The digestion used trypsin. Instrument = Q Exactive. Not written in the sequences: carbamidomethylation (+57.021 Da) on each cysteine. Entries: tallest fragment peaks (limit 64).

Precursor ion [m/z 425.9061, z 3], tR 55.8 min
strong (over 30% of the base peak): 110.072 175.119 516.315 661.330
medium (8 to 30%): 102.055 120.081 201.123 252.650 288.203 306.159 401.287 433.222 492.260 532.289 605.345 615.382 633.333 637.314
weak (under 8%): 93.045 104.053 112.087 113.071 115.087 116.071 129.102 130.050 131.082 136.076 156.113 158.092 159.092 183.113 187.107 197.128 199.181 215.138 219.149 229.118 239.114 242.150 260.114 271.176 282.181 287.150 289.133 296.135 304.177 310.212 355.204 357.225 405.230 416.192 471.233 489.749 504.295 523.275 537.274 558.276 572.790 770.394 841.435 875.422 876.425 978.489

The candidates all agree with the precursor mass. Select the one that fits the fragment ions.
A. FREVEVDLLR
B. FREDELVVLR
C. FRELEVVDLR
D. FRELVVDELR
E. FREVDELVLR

It's A: FREVEVDLLR. b and y ion matches: 10 for A, 4 for B, 4 for C, 4 for D and 5 for E.

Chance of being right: 0.99
Ions assigned:
175.119 → y1
288.203 → y2
401.287 → y3
516.315 → y4
615.382 → y5
304.177 → b2
433.222 → b3
532.289 → b4
661.330 → b5
875.422 → b7
158.092 → y1-NH3
271.176 → y2-NH3
287.150 → b2-NH3
416.192 → b3-NH3
504.295 → a4
633.333 → a5
102.055 → imm. E
112.087 → imm. R-NH3
120.081 → imm. F
876.425 → b7 isotope
Probable second peptide in the scan: GTHHAWRGGLAEHILSVMR, charge 5, m/z 426.43; its peaks: b3 296.135, y2 306.159, y3 405.230, y4 492.260, y5 605.345